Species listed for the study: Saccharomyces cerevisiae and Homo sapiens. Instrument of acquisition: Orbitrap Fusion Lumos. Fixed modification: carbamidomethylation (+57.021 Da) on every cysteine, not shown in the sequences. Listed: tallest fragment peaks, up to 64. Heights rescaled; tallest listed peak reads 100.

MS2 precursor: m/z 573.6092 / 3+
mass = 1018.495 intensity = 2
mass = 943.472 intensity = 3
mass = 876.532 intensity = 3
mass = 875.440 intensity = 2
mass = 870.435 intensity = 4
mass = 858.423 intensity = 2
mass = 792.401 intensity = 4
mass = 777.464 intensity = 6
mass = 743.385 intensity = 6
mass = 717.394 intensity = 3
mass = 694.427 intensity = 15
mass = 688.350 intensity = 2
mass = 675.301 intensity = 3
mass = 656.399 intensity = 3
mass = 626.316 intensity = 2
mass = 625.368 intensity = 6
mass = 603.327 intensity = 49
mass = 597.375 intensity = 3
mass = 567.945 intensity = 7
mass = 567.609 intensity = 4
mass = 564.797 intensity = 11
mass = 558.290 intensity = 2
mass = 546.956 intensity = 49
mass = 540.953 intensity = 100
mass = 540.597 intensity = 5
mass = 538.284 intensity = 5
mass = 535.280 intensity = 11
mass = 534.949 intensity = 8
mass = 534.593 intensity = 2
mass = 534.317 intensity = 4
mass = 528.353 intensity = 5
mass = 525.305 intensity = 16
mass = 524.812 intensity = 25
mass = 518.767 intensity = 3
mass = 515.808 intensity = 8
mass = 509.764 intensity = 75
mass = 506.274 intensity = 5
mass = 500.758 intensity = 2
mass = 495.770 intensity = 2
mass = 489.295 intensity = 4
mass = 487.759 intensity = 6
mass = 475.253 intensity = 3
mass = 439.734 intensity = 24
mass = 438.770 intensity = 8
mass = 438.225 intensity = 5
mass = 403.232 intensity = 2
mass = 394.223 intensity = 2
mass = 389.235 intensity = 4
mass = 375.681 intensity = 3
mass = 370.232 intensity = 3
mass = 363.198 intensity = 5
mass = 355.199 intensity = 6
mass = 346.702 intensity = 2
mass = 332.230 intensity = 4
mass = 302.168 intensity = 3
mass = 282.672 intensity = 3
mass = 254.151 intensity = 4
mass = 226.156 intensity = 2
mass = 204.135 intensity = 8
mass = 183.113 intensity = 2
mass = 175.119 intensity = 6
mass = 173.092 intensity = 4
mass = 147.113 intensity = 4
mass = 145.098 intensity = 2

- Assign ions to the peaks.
  y1 (175.119), y4 (506.274), y5 (603.327), y5++ (302.168), y12++ (675.301), b3 (370.232), b5++ (282.672), b6++ (346.702), b8++ (439.734), b9++ (475.253), y7-H3PO4 (743.385), y12-H3PO4++ (626.316), b10-H3PO4++ (509.764), b11-H3PO4++ (558.290), b13-H3PO4++ (688.350), parent-H3PO4+++ (540.953), parent-H2O+++ (567.609), parent-H2O+++ 13C (567.945)

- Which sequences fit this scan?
  GRRPPQADAS(+79.97)PPYAR - firm, 99%